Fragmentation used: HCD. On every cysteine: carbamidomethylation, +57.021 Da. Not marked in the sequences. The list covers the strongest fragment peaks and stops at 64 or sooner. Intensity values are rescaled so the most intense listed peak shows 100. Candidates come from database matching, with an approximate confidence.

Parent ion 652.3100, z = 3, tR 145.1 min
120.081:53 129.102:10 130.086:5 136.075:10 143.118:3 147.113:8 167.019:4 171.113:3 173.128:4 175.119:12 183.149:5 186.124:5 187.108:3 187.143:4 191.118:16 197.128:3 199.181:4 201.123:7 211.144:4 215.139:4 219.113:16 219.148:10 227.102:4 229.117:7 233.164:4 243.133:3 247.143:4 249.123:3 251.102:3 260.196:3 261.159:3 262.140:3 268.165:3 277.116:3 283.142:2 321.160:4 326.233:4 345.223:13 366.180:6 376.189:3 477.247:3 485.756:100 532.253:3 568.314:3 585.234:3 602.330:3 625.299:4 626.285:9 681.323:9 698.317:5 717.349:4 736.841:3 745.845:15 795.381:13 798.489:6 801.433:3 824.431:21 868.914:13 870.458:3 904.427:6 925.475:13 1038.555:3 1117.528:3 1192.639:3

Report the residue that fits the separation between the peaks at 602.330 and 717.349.
Between the peaks lies a gap of 115.019, matching aspartate (D), for which the residue mass is 115.027.

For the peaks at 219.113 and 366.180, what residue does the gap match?
The separation is 147.067, consistent with phenylalanine (F) at residue mass 147.068.

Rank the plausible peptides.
FAFVEFEDPRDAADAVR
P(correct): 99%
Other contenders: none close

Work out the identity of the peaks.
- y9²⁺, 485.756
- imm F, 120.081
- b2, 219.113
- a2, 191.118
- y13²⁺, 745.845
- y3, 345.223
- y15²⁺, 868.914
- y14²⁺, 795.381
- y1, 175.119
- internal-FV-CO, 219.148
- y12²⁺, 681.323
- internal-PRDAAD, 626.285
- internal-VE, 229.117
- internal-VE-CO, 201.123
- b3, 366.180
- y16²⁺, 904.427
- internal-FV, 247.143
- y7, 717.349
- y6, 602.330
- internal-AV-CO, 143.118
- internal-AV, 171.113
- y9-NH3²⁺, 477.247
- internal-EF, 277.116
- y13-H2O²⁺, 736.841
- internal-EF-CO, 249.123

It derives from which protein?
Serine/arginine-rich splicing factor 3 (SRSF3, P84103), residues 48 to 64.

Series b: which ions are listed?
b2 and b3.

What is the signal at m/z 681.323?
Peak at m/z 681.323, assigned y12²⁺: the last 12 residues (FEDPRDAADAVR), charge 2+.

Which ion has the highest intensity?
m/z 485.756 is y9²⁺: the last 9 residues (PRDAADAVR), charge 2+.